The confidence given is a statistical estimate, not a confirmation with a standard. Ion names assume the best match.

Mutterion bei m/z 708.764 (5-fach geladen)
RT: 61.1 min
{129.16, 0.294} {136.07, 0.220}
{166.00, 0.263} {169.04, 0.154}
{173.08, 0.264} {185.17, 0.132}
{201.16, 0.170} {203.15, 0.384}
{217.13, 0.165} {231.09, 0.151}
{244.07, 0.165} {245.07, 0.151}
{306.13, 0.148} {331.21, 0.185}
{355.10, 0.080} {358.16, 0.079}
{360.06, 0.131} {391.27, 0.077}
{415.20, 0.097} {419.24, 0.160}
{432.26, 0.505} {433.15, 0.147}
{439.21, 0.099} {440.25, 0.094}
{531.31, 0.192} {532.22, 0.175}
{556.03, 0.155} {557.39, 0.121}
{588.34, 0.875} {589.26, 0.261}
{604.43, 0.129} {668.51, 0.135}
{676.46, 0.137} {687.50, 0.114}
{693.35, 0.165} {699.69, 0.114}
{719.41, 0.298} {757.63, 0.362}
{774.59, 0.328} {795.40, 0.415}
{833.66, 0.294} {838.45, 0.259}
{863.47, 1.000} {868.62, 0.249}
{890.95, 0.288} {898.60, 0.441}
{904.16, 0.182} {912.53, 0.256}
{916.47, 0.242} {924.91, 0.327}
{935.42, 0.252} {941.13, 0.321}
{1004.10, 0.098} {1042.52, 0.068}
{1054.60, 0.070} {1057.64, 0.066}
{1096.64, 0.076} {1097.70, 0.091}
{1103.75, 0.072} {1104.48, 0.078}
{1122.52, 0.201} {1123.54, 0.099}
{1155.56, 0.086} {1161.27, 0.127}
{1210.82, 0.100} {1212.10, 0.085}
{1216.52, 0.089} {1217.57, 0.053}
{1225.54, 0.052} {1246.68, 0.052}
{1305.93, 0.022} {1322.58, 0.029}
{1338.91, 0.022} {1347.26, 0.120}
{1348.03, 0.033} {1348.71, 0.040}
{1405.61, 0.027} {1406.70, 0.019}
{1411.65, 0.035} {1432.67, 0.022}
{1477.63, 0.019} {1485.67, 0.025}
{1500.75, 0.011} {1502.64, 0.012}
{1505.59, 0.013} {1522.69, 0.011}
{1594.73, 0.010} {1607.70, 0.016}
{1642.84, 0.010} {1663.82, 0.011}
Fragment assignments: 331.21 is y3, 432.26 is y4, 531.31 is y5, 588.34 is y6, 719.41 is y7, 1348.71 is y13, 904.16 is y25+++, 360.06 is b3, 1161.27 is b20++, 774.59 is b20+++, 1210.82 is b21++, 898.60 is b24+++, 1411.65 is b25++, 941.13 is b25+++, 1004.10 is b27+++, 1322.58 is b12-H2O, 217.13 is a2, 924.91 is b16++ or y17++, 433.15 is y4 13C, 589.26 is y6 13C
Proposed sequence: LMDKVENGNIILHTNRTLEEVTGDQMGVTGVR (0.99)
Modifications: none
Molecular formula: C148H251N45O51S2
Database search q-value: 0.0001
Precursor neutral mass: 3538.784 Da

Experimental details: Protease: trypsin. MS2 spectra: HCD, acquired on Orbitrap Fusion. Fragment tolerance: 0.5 m/z.